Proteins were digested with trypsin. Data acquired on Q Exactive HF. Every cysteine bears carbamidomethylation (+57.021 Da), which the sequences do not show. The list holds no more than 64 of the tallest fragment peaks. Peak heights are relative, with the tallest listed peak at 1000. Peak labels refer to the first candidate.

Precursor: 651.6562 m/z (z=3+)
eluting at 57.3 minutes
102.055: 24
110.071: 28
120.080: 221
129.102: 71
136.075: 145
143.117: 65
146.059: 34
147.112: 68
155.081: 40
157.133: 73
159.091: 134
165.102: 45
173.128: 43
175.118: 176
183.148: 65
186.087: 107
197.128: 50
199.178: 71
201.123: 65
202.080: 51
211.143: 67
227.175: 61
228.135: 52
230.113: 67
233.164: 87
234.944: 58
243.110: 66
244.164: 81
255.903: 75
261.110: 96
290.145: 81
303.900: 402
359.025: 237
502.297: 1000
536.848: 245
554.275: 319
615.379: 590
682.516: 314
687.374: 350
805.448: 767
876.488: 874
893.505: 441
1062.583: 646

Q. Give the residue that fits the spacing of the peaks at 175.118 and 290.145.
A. The gap comes to 115.027. The residue that fits is aspartate (D), residue mass 115.027.

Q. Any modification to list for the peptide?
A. Yes, specifically oxidation to kynurenine on W13.

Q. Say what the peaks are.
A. 175.118 y1+, 290.145 y2+, 502.297 y4+, 615.379 y5+, 805.448 y6+, 876.488 y7+, 1062.583 y8+, 186.087 b2+, 243.110 b3+, 199.178 int LL-CO, 202.080 int GSG, 227.175 int LL, 230.113 int TQ, 120.080 Imm-F, 159.091 Imm-W

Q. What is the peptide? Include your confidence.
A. NAGATQFGSGWAW(kyn)LLVDR
Probability correct: 90%
Competing matches: none

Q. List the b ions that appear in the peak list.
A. b2 and b3.

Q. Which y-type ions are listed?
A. y1, y2, y4, y5, y6, y7 and y8.

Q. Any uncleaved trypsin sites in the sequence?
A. None.